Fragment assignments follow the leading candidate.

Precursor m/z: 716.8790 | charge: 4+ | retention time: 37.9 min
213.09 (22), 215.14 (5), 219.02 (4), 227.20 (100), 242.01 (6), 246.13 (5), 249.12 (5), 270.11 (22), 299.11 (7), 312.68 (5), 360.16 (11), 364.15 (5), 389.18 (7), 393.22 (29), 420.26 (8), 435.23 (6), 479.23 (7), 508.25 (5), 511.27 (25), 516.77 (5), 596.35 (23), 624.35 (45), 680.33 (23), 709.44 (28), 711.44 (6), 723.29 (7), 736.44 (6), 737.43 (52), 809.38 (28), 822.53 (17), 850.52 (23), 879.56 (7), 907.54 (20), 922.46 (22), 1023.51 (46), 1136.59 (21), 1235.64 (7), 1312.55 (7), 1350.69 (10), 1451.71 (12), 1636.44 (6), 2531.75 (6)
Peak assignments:
393.22 y3
508.25 y4
680.33 y6
809.38 y7
922.46 y8
1023.51 y9
1136.59 y10
1350.69 y12
511.27 b4
624.35 b5
312.68 b5++
737.43 b6
850.52 b7
907.54 b8
596.35 a5
709.44 a6
822.53 a7
213.09 internal PD
215.14 internal IT
249.12 internal FT
270.11 internal GPD
360.16 internal PDF
Candidates, best first:
#1 R[+10.0083]ALC[+57.0215]LLLGPDFFTDVITIETADHAR[+10.0083] (confident)
Modified residues: a heavy SILAC label on R1, carbamidomethylation on C4 and a heavy SILAC label on R25
Monoisotopic mass: 2863.4805 Da
Precursor mass error: +2.2 ppm
Bond coverage: 13 of 24
Source protein: Major vault protein (Mvp, Q9EQK5)
Organism: Mus musculus
Residues whose order the peaks leave open: R1-C4, P9-T13, D14-V15, T20-A21, H23-R25

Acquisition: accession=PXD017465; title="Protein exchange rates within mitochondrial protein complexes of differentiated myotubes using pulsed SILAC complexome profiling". The material is from Mus musculus. Differentiated mouse C2C12 myotubes were pulse-labelled with heavy SILAC amino acids for 6 or 7 hours. Mitochondrial complexes were separated by blue native PAGE and the gel was cut into 48 slices, to measure protein exchange rates within mitochondrial complexes. Recorded for this sample: strain: C2C12; material: differentiated myotubes, mitochondrial fraction; treatment: pulsed SILAC heavy arginine and lysine; time: 7 hours labelling. Cleaved with trypsin. How were the spectra acquired? On Q Exactive, using HCD.